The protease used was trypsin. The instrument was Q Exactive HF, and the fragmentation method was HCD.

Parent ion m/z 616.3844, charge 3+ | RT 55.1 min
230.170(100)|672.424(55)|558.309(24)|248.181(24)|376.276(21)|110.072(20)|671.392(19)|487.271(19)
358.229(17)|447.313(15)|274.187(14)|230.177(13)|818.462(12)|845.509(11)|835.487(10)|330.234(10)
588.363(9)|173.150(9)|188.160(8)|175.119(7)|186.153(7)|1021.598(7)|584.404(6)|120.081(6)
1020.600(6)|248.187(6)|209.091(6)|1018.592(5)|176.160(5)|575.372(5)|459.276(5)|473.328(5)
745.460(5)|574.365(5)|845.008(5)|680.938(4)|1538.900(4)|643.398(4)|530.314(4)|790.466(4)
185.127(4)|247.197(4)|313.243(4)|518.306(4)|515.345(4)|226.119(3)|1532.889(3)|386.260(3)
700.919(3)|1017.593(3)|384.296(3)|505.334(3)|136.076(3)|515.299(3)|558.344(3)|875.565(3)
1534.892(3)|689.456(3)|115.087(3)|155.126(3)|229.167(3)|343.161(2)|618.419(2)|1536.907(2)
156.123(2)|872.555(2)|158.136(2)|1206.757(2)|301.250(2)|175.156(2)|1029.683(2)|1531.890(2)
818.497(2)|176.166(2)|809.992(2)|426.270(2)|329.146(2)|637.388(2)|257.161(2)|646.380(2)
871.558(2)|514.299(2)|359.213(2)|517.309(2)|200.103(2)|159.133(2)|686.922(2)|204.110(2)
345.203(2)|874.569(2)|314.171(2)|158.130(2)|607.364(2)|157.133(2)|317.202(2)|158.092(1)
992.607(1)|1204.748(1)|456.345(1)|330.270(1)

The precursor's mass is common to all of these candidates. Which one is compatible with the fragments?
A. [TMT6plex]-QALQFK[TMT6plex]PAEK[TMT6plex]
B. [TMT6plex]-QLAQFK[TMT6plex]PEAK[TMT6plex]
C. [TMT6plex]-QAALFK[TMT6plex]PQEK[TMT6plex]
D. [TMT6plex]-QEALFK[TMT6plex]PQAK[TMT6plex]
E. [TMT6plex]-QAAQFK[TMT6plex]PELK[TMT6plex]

It's D: [TMT6plex]-QEALFK[TMT6plex]PQAK[TMT6plex].

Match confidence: confident, 99%
Peak labels: imm F at 120.08; whole tag at 230.17; EAL internal at 314.17; a1 at 330.23; b1 at 358.23; y1 at 376.28; y2 at 447.31; a2 at 459.28; b2 at 487.27; y5^2 at 515.35; a3 at 530.31; b3 at 558.31; y3-NH3 at 558.34; y3 at 575.37; b6^2 at 588.36; LFK[TMT6plex] internal at 618.42; a4 at 643.40; b4 at 671.39; y4 at 672.42; y8^2 at 680.94; ALFK[TMT6plex] internal at 689.46; b8^2 at 700.92; y9^2 at 745.46; a5 at 790.47; b5 at 818.46; y5 at 1029.68